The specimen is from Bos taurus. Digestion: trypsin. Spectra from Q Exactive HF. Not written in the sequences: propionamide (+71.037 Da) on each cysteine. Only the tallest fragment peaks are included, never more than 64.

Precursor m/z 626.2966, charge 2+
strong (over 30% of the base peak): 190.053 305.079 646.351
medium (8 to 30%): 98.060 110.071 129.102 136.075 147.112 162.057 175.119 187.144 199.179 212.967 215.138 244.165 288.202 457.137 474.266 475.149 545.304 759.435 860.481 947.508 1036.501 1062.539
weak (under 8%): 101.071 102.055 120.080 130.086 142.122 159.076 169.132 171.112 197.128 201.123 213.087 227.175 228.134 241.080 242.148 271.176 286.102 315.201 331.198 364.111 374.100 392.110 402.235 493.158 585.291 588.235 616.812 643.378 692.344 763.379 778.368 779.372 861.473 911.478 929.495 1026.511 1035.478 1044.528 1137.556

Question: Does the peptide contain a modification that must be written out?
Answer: Yes. Mods: acetylation on the N-terminus and oxidation on M1.

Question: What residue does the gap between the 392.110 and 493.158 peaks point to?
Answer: With a residue mass of 101.048, threonine (T) matches the gap of 101.048.

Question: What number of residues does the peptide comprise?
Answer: 11 residues in total.

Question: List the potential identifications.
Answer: (+42.01)-M(+15.99)DSTLTAGEIR
How sure: 0.99

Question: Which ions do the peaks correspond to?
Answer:
m/z 102.055: immonium E
m/z 162.057: a1
m/z 175.119: y1
m/z 187.144: TL-CO internal
m/z 190.053: b1
m/z 197.128: TL-H2O internal
m/z 215.138: TL internal
m/z 241.080: b2-CH4SO
m/z 271.176: y2-NH3
m/z 288.202: y2
m/z 305.079: b2
m/z 374.100: b3-H2O
m/z 392.110: b3
m/z 474.266: y4
m/z 475.149: b4-H2O
m/z 493.158: b4
m/z 545.304: y5
m/z 588.235: b5-H2O
m/z 646.351: y6
m/z 759.435: y7
m/z 860.481: y8
m/z 929.495: y9-H2O
m/z 947.508: y9
m/z 1044.528: y10-H2O
m/z 1062.539: y10

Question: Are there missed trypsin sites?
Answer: Count: 0.

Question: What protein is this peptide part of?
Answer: Alanine--tRNA ligase (AARS1, A0AAA9T5V4), residues 1 to 11 (shared; other genes: 1).